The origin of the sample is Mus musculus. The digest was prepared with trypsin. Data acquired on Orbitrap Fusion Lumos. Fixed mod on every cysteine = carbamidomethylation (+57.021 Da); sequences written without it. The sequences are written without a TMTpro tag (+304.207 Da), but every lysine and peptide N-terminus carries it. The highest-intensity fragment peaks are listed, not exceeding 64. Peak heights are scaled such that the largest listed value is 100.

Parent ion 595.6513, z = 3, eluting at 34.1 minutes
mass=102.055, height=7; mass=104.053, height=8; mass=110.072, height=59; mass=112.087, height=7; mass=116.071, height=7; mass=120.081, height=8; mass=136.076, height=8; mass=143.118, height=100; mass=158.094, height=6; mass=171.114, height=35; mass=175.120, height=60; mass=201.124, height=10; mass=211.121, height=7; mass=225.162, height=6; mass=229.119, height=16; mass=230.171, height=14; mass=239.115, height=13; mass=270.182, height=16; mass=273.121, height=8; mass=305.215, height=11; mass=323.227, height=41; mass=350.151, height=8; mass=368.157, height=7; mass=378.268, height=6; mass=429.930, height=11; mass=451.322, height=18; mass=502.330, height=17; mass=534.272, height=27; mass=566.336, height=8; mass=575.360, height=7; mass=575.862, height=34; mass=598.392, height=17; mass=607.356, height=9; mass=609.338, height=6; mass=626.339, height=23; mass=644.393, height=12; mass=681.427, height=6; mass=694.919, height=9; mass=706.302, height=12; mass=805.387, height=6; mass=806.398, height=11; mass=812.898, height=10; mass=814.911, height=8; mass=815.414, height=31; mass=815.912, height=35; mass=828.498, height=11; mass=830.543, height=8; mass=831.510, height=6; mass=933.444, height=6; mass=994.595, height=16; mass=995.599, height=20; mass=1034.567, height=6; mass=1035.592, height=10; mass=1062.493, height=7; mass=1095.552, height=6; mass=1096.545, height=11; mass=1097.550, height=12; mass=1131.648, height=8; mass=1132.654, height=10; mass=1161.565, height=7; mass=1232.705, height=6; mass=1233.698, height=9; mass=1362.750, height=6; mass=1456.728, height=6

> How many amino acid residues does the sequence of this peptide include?
Residue count: 12.

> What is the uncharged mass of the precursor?
M = (m/z − 1.00728) × 3 = 1783.932 Da.

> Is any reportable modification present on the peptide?
Negative.

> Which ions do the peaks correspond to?
mz,ion
175.120,y1 +R
534.272,y4 +MID
805.387,y7 +VGD
933.444,y8 +Q
1062.493,y9 +E
1161.565,y10 +V
626.339,b8^2
158.094,y1-17
273.121,y2-17
607.356,b2-17
102.055,immonium E
104.053,immonium M
112.087,immonium R-17
136.076,immonium Y
305.215,cleaved tag

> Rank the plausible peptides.
YRVEQVGDMIDR
Confidence: 0.99
Not ruled out: none found